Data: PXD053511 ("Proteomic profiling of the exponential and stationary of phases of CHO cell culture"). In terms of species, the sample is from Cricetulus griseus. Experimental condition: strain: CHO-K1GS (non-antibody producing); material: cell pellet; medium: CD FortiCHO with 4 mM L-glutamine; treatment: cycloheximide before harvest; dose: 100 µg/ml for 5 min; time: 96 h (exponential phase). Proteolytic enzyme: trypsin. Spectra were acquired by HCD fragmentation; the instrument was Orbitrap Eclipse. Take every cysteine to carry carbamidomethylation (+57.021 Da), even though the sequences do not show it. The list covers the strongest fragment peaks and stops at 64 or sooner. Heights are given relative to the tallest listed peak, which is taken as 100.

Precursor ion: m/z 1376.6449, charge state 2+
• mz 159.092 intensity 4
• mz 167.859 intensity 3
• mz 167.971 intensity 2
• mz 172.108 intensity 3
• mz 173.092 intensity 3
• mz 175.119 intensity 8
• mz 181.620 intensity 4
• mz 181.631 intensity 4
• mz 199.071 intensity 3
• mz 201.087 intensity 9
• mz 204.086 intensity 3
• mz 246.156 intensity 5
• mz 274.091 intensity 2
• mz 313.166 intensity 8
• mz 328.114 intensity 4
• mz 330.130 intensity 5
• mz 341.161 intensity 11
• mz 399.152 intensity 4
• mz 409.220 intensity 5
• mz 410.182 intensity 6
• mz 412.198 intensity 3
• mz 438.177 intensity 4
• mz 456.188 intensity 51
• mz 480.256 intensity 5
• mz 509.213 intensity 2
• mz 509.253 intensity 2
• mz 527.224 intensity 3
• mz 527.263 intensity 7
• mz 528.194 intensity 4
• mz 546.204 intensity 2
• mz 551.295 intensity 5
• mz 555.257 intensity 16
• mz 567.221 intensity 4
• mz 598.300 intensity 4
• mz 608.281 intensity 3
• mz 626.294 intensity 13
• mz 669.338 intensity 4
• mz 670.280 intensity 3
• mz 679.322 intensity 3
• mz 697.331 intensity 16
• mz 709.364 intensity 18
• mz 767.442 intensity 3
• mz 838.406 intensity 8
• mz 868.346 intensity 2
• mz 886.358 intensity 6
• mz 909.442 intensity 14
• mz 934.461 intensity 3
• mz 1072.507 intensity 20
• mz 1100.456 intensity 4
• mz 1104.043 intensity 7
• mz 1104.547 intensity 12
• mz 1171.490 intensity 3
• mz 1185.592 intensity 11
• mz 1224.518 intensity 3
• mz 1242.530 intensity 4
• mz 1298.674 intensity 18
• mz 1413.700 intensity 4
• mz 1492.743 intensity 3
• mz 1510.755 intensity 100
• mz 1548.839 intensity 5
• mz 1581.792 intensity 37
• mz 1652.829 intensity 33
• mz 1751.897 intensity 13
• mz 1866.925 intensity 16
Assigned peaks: y1 (175.119), y2 (246.156), y3 (409.220), y4 (480.256), y5 (551.295), y7 (709.364), y8 (838.406), y9 (909.442), y10 (1072.507), y11 (1185.592), y12 (1298.674), y13 (1413.700), y14 (1510.755), y15 (1581.792), y16 (1652.829), y17 (1751.897), y18 (1866.925), y21²⁺ (1104.043), b2 (201.087), b3 (330.130), b5 (546.204), b8 (886.358), b10 (1100.456), b11 (1171.490), b12 (1242.530), y14-H2O (1492.743), b4-H2O (399.152), b5-H2O (528.194), b8-H2O (868.346), b12-H2O (1224.518), a2 (173.092), int. PGW (341.161), int. PGWD (456.188), int. PGWDV (555.257), int. PGWDVA (626.294), imm(W) (159.092), y21²⁺ isotope (1104.547)
Call: AEESEPGWDVAAPDLLYAEGTAAYAR (very strong)
Molecular formula: C122H178N30O43
Monoisotopic mass: 2751.2664 Da
Mass error: +3.2 ppm
Bond coverage: 20 of 25
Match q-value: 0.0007
Protein match: procollagen-proline 3-dioxygenase (P3h1, A0A9J7FC26)
Protein's organism: Cricetulus griseus
Measured neutral mass: 2751.275 Da
Order not fixed by the main ion series: A1-E2, S4-E5, P6-W8, G20-T21